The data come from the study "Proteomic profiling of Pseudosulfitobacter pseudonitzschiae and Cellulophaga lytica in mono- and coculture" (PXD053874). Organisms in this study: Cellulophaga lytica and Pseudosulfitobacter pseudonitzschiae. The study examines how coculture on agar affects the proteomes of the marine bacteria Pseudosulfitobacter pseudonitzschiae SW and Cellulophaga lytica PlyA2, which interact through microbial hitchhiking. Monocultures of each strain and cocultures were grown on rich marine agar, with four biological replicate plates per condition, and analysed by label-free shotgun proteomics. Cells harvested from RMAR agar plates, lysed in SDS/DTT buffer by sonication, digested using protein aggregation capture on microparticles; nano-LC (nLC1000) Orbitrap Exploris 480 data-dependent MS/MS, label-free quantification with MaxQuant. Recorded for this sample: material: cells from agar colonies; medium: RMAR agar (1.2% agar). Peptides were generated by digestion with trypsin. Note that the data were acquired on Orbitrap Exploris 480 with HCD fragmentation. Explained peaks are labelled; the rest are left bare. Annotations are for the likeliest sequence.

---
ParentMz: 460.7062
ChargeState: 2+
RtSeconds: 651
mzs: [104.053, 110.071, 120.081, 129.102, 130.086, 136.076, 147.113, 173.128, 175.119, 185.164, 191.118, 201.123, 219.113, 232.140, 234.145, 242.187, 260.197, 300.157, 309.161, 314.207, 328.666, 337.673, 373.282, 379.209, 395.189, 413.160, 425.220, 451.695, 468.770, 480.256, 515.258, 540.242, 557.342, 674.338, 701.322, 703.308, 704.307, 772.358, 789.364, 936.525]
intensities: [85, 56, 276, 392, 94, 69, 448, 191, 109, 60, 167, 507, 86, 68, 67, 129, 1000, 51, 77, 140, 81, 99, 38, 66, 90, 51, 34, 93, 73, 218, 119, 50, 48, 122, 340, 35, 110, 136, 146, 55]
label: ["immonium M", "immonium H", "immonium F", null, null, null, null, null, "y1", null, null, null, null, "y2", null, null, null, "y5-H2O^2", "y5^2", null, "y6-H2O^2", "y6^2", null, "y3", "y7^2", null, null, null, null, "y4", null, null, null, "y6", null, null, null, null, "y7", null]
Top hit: MDGHTFGR
Probability correct: 0.99
PTMs: none | Chemical formula: C38H57N13O12S | Precursor mass error: +0.9 ppm | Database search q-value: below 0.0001 | Measured neutral mass: 919.398 Da | Order taken from the database: none